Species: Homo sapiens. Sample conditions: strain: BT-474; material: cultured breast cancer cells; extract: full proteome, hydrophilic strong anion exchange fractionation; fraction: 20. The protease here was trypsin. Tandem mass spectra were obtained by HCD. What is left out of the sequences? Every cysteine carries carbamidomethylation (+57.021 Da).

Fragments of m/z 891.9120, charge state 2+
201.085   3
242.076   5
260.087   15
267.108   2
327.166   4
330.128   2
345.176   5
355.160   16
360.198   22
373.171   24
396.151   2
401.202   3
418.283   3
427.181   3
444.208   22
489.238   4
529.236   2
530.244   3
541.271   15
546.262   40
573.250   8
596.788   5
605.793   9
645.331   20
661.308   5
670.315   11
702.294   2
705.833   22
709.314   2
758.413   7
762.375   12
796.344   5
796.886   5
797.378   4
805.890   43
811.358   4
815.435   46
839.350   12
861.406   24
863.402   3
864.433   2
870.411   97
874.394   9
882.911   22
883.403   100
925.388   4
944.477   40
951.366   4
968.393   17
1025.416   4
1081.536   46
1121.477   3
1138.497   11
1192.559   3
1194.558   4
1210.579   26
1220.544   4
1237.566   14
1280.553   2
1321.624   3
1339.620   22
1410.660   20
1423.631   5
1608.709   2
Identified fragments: y3 360.20, y4 489.24, y5 546.26, y6 645.33, y7 758.41, y8 815.44, y9 944.48, y10 1081.54, y10++ 541.27, y11 1210.58, y11++ 605.79, y12 1339.62, y12++ 670.32, y13 1410.66, y13++ 705.83, y14++ 762.38, y15++ 805.89, b2 260.09, b3 373.17, b4 444.21, b5 573.25, b6 702.29, b7 839.35, b8 968.39, b9 1025.42, b10 1138.50, b11 1237.57, b13 1423.63, b15 1608.71, y5-NH3 529.24, y11-H2O 1192.56, y11-H2O++ 596.79, y12-H2O++ 661.31, y15-H2O++ 796.89, y15-NH3++ 797.38, b2-H2O 242.08, b3-H2O 355.16, b15-NH3++ 796.34, a3 345.18, a7 811.36, p-H2O++ 882.91, p-NH3++ 883.40, int. AE 201.09, int. EH 267.11, int. AEE 330.13, int. EEH 396.15, int. SLAE 401.20
Possible identities:
* [Carbamyl]-ESLAEEHEGLVGEGQR 0.99
Mods: carbamylation on the N-terminus | Calculated mass: 1781.8180 Da | Precursor error: -4.8 ppm | Intensity explained: 81% | Cleavages seen: 14 of 15 | Precursor neutral mass: 1781.809 Da | Residues the ladder does not order: G14-Q15